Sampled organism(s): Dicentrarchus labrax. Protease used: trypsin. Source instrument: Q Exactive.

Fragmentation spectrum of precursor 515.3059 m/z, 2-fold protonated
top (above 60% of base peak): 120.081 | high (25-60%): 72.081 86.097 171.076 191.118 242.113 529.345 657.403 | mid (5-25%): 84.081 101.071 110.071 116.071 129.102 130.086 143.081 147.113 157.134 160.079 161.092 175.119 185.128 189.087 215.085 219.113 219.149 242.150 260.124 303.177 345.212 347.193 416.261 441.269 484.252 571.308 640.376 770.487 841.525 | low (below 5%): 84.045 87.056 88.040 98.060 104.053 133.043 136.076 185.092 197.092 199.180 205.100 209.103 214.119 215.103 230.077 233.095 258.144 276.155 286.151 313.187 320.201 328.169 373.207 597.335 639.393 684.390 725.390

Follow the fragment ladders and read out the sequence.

The precursor's neutral mass is 1028.597 Da, given m/z 515.3059 and charge 2+.

Reading the y ions from the C-terminus, with water plus a proton (19.018) as the start:
y1 175.119: +156.101 = R
y2 303.177: +128.058 = Q
y3 416.261: +113.084 = L/I
y4 529.345: +113.084 = L/I
y5 657.403: +128.058 = Q
y6 770.487: +113.084 = L/I
y7 841.525: +71.038 = A
The gap from the last y ion to the whole peptide (MH+) is 188.08, which corresponds to perhaps G + M, or S + T (order unknown)

In the b series, reading runs from the N-terminus and begins at a proton (1.007):
b2 189.087: +188.080 = perhaps G + M, or S + T (order unknown)
b3 260.124: +71.037 = A
b4 373.207: +113.083 = L/I

Partial sequence: [188.080 Da]ALQLLQR. Read L as L or I.

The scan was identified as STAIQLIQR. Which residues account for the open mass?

188.080 = ST (calculated 188.080)
Total: 1028.598 Da calculated, 1028.597 Da from the precursor.

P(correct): 99%
Fragment matches:
imm. Q-NH3	84.045
imm. L/I	86.097
imm. Q	101.071
internal AI-CO	157.134
a2+	161.092
b2-H2O+	171.076
y1+	175.119
internal AI	185.128
b2+	189.087
b3-H2O+	242.113
internal IQ	242.150
b3+	260.124
y2-NH3+	286.151
y2+	303.177
internal AIQ	313.187
a4+	345.212
b4+	373.207
y3+	416.261
y4+	529.345
y5-NH3+	640.376
y5+	657.403
y6+	770.487
y7+	841.525